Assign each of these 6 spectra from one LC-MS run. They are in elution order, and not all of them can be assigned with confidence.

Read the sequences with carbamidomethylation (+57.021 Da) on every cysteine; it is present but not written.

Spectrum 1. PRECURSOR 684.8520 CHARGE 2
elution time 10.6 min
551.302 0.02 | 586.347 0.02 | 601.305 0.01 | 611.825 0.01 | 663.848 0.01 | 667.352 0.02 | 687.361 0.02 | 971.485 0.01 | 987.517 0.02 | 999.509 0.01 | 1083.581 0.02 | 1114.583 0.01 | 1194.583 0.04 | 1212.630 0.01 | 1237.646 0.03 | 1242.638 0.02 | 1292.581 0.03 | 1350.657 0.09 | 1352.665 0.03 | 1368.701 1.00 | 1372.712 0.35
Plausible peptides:
#1 MHLYGLHEGRR: fairly high
Theoretical neutral mass: 1367.6881 Da
Precursor mass error: +1.0 ppm
Precursor neutral mass: 1367.689 Da
Stretches of unproven order: H2-L3, Y4-R10
Fragment assignments: y8 at 987.52, y9-NH3 at 1083.58, b10 at 1194.58, y10 at 1237.65, precursor at 1368.70

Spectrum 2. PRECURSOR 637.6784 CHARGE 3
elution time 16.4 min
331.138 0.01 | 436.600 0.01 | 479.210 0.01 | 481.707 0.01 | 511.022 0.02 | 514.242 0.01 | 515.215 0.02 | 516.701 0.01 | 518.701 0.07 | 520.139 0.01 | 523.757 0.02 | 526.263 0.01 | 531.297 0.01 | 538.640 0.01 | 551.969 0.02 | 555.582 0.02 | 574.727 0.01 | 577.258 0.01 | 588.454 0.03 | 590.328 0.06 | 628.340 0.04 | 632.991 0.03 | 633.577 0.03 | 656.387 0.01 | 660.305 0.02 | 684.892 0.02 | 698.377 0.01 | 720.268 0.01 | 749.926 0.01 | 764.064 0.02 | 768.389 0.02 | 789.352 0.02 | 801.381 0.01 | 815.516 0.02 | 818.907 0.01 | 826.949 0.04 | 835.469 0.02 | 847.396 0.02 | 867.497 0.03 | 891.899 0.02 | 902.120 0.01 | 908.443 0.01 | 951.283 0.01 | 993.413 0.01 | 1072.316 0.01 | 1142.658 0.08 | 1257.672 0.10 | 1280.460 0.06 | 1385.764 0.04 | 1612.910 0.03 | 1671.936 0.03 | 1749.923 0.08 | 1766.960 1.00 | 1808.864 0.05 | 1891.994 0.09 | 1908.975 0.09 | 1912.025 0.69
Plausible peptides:
#1 GSPGNIKDQPRPAFSAIR: fairly high
Theoretical neutral mass: 1910.0122 Da
Precursor mass error: +0.6 ppm
Precursor neutral mass: 1910.013 Da
Stretches of unproven order: G1-S2, Q9-R18
Fragment assignments: b6 at 526.26, y13 2+ at 749.93, b15-NH3 2+ at 768.39, y15-NH3 2+ at 826.95, y15 2+ at 835.47, y10 at 1142.66, y11 at 1257.67, y12 at 1385.76, y14 at 1612.91, y16-NH3 at 1749.92, y16 at 1766.96

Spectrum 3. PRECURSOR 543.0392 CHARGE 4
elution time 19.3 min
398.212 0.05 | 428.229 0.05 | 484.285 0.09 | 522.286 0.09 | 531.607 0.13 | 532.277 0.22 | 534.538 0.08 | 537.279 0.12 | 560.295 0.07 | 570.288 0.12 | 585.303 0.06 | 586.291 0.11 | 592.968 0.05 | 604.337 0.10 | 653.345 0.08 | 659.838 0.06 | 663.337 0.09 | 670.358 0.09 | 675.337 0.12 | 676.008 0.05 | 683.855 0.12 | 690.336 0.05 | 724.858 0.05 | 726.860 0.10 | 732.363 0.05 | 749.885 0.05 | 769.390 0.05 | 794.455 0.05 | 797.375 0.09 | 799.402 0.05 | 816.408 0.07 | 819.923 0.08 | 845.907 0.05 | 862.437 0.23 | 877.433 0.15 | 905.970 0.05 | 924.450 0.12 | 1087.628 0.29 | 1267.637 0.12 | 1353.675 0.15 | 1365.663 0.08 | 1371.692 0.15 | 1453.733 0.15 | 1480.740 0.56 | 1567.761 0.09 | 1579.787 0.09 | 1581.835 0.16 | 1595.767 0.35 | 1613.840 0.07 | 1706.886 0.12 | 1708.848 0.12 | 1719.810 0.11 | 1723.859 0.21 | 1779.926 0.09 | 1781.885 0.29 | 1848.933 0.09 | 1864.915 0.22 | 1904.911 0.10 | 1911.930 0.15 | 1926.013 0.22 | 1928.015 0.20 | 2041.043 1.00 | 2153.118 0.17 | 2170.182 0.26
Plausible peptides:
#1 KDVGRPQPGRENFQNWLK: fairly high
Theoretical neutral mass: 2168.1239 Da
Precursor mass error: +1.7 ppm
Precursor neutral mass: 2168.128 Da
Stretches of unproven order: V3-Q14, W16-K18
Fragment assignments: internal DVGR at 428.23, b14 3+ at 537.28, y12-H2O 2+ at 749.89, b15 2+ at 862.44, y11-NH3 at 1371.69, b15 at 1723.86, y16 at 1926.01, y17 at 2041.04

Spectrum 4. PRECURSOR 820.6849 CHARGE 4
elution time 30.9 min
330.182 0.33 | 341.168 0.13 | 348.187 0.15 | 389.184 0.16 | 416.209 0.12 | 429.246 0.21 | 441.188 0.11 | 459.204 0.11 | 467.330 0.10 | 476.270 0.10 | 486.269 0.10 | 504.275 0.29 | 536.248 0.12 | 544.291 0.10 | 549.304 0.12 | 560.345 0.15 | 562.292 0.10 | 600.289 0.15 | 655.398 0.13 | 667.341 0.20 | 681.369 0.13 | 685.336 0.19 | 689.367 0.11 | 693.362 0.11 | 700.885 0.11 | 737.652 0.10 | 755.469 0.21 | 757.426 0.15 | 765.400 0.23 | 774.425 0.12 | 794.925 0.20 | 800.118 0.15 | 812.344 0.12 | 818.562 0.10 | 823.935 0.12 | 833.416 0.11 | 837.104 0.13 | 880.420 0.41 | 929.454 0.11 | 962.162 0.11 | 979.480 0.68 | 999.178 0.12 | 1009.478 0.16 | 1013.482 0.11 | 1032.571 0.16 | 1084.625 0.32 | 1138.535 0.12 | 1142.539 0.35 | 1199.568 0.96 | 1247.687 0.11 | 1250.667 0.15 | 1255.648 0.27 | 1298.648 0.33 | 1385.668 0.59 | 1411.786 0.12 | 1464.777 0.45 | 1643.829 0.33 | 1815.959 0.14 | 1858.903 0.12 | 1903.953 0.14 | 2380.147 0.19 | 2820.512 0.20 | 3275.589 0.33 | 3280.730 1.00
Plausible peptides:
#1 SVVLM(+15.99)SHLGRPDGVPMPDKYSLEPVAVELK: low
Precursor neutral mass: 3278.710 Da
Fragment assignments: y7 at 755.47, y10 at 1084.63, y11 at 1247.69, b14 at 1464.78, y16 at 1815.96

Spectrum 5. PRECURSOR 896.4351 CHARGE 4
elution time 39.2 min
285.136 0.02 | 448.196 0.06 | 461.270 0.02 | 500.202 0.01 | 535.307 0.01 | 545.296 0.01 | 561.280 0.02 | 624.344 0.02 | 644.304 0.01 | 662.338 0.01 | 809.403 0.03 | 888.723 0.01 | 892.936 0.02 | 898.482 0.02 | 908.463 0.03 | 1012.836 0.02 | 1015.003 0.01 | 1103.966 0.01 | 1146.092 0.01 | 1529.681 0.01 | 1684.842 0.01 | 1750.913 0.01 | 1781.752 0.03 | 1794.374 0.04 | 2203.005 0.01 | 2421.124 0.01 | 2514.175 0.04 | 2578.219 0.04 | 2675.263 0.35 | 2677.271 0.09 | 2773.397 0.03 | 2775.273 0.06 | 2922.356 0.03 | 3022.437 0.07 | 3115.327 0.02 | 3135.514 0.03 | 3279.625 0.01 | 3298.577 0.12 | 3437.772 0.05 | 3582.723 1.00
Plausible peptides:
#1 FHYLTFVPSAEDFYDCRVEHWGLDQPLLK: fairly high
Theoretical neutral mass: 3581.7078 Da
Precursor mass error: +1.0 ppm
Precursor neutral mass: 3581.711 Da
Stretches of unproven order: F1-H2, S9-F13, Y14-D15, C16-H20, W21-K29
Fragment assignments: b2 at 285.14, b3 at 448.20, internal PSAED at 500.20, y9 2+ at 535.31, b4 at 561.28, b5 at 662.34, b6 at 809.40, b7 at 908.46, y16 2+ at 1015.00, y14 at 1750.91, y21 at 2578.22, y22 at 2675.26, y25 at 3022.44, y26 at 3135.51, y27 at 3298.58, precursor at 3582.72

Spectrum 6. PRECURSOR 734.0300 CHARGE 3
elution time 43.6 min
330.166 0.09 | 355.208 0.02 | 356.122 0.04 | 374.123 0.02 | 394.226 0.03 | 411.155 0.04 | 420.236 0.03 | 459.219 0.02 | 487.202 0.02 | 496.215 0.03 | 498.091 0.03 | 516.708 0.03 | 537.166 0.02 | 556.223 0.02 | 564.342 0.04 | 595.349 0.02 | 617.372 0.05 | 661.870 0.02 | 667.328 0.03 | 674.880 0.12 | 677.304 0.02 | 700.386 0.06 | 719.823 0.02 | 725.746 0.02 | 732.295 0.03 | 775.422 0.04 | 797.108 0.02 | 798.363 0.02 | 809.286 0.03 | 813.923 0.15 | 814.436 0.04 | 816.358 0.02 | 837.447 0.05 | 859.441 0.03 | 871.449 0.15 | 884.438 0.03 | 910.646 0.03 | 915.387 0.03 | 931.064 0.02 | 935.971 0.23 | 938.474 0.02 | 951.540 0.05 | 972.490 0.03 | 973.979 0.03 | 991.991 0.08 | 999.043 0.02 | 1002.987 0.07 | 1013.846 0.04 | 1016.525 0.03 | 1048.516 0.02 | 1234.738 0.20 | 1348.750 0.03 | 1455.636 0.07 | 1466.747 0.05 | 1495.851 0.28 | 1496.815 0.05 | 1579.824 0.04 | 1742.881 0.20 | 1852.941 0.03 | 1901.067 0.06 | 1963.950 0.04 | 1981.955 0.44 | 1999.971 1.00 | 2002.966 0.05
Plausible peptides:
#1 SLEEDMFDGLILHHLFQR: fairly high
Theoretical neutral mass: 2199.0783 Da
Precursor mass error: -4.6 ppm
Precursor neutral mass: 2199.068 Da
Stretches of unproven order: S1-L2, M6-F7, G9-L12, H14-R18
Fragment assignments: b3 at 330.17, internal EED at 374.12, internal LEED at 487.20, b5-H2O at 556.22, y10 2+ at 617.37, y16 3+ at 667.33, y11 2+ at 674.88, y5 at 700.39, y13 2+ at 813.92, y6 at 837.45, y14 2+ at 871.45, y15 2+ at 935.97, y16-NH3 2+ at 991.99, y17-NH3 2+ at 1048.52, y11 at 1348.75, y15-H2O at 1852.94, y16-H2O at 1981.96, y16 at 1999.97

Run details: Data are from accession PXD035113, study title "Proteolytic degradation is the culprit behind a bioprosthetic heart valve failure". Source organism: Homo sapiens. Proteins were cut into peptides with trypsin. Mass spectrometer used: maXis.